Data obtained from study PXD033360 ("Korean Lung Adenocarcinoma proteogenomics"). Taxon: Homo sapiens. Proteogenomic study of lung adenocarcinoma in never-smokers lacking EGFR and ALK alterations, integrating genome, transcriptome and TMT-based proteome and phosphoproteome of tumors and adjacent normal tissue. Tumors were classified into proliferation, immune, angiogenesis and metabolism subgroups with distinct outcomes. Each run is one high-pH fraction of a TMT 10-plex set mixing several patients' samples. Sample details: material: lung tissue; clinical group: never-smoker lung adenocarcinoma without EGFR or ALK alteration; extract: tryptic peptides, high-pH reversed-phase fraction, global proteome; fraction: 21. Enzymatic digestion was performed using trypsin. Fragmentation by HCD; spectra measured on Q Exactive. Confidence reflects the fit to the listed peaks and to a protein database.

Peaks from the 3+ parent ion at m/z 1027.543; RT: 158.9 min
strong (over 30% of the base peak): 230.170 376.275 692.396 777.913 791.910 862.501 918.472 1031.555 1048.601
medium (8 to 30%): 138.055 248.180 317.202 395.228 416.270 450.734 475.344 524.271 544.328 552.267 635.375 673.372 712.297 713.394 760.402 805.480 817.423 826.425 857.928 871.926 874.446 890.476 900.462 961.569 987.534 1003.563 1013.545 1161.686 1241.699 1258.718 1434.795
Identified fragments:
  376.275 y1 +K(+229.16)
  475.344 y2 +V
  635.375 y3 +C(+57.02)
  692.396 y4 +G
  805.480 y5 +I
  862.501 y6 +G
  961.569 y7 +V
  1048.601 y8 +S
  1161.686 y9 +L
  1434.795 y11 +C(+57.02)I
  317.202 b1 +(+229.16)-S
  416.270 b2 +V
  544.328 b3 +Q
  673.372 b4 +E
  760.402 b5 +S
  817.423 b6 +G
  918.472 b7 +T
  1031.555 b8 +L
  1241.699 b10 +PL
  900.462 b7-H2O
  1013.545 b8-H2O
  890.476 a7
  1003.563 a8
  230.170 whole tag
Top hit: (+229.16)-SVQESGTLPLM(+15.99)EEC(+57.02)ILSVGIGC(+57.02)VK(+229.16) [0.99]
PTMs: a TMT 6/10/11-plex tag on the N-terminus, oxidation on M11, carbamidomethylation on C14, carbamidomethylation on C22 and a TMT 6/10/11-plex tag on K24; Chemical formula: C126[13C]8H228N30[15N]2O43S3; Cleavages seen: 19 of 23; From protein: Kinesin-like protein KIF13B (KIF13B, Q9NQT8); Protein positions: 1037-1060; Protein's organism: Homo sapiens; Residues whose order the peaks leave open: P9-L10, M11-E13, C14-I15